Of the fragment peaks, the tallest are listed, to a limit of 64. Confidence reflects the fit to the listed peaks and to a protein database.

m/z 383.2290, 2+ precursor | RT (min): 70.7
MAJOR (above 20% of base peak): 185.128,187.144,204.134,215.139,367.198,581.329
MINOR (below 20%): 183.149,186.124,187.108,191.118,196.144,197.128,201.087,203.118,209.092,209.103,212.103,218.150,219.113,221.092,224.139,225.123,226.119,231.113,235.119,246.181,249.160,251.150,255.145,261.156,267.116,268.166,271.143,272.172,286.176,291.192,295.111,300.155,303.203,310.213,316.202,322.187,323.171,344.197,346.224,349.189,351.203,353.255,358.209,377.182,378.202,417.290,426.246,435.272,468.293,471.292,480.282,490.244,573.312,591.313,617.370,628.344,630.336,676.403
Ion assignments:
- 204.13: y2
- 367.20: y3
- 480.28: y4
- 581.33: y5
- 185.13: b2
- 286.18: b3
- 186.12: y2-H2O
- 187.11: y2-NH3
- 349.19: y3-H2O
- 676.40: y6-H2O
- 268.17: b3-H2O
- 187.14: internal LT-CO
- 197.13: internal LT-H2O
- 215.14: internal LT
- 221.09: internal YG
- 378.20: internal TLY
Possible identities:
1. ALTLYGK [95%]
Chemical formula: C36H60N8O10 | Calculated mass: 764.4432 Da | Error: +0.3 ppm | From protein: Heat shock protein, Hsp20 family (CT1970, Q8KB28) | Location: 2-8 | Organism: Chlorobaculum tepidum | Order not shown by the fragments: A1-L2, G6-K7

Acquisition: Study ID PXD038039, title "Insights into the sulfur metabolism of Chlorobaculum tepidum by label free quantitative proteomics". Organism(s): Chlorobaculum tepidum TLS. Experimental condition: material: whole cell lysate; time: 40 hours post incubation. Digestion was done with trypsin. Acquired with HCD fragmentation.